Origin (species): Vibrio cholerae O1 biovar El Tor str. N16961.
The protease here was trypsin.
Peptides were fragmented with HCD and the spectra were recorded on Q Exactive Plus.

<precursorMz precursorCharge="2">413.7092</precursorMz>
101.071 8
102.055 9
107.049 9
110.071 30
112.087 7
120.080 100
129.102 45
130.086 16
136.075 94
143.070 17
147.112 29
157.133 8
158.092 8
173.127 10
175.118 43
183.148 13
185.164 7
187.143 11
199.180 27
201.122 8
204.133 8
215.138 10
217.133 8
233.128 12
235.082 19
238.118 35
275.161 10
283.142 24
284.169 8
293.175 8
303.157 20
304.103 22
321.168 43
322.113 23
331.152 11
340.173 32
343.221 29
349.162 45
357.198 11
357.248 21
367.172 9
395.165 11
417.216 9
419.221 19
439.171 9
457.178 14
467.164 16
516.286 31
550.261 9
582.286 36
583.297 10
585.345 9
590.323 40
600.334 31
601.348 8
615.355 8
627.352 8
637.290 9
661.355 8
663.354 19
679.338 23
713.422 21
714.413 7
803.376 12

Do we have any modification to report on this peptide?
The answer is no.

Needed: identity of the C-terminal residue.
Lysine (K).

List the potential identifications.
FPYSQGK [99%]

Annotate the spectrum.
immonium Q = 101.071 | immonium F = 120.080 | y(1)-H2O = 129.102 | y(1)-NH3 = 130.086 | immonium Y = 136.075 | y(1) = 147.112 | y(2) = 204.133 | a(2) = 217.133 | y(6)++ = 340.173 | y(4) = 419.221 | y(5) = 582.286 | y(6) = 679.338